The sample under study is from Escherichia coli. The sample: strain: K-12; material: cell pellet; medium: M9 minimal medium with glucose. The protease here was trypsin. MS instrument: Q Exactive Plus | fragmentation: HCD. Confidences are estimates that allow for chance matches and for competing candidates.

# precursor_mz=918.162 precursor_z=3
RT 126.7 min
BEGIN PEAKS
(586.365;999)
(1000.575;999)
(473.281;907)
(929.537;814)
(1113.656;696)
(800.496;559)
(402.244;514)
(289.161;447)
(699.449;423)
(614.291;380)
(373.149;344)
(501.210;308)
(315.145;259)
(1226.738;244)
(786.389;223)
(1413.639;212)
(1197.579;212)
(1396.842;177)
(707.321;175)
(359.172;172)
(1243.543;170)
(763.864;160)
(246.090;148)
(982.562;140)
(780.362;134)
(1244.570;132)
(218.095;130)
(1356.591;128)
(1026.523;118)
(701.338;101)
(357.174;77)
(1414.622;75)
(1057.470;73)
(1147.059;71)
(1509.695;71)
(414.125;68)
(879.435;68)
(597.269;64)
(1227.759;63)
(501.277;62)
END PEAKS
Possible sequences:
1) DAWQLSNQNGEIGLLLAETLIALNR (99%)
Chemical formula: C121H198N34O39
Calculated monoisotopic mass: 2751.4555 Da
Matched intensity: 80%
Bond coverage: 17 of 24
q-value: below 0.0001
Protein match: Chaperedoxin (cnoX, P77395)
Residues: 139-163
Organism: Escherichia coli
Precursor neutral mass: 2751.464 Da
Stretches of unproven order: D1-W3, S6-N9, G10-E11, N24-R25
Explained peaks:
| m/z | ion |
|---|---|
| 289.16 | y2+ |
| 402.24 | y3+ |
| 473.28 | y4+ |
| 586.37 | y5+ |
| 699.45 | y6+ |
| 800.50 | y7+ |
| 929.54 | y8+ |
| 1000.58 | y9+ |
| 1113.66 | y10+ |
| 1226.74 | y11+ |
| 1396.84 | y13+ |
| 373.15 | b3+ |
| 501.21 | b4+ |
| 614.29 | b5+ |
| 1057.47 | b9+ |
| 1243.54 | b11+ |
| 1413.64 | b13+ |
| 982.56 | y9-H2O+ |
| 597.27 | b5-NH3+ |
| 1509.70 | b14-NH3+ |
| 315.15 | int WQ |
| 357.17 | int GEIG |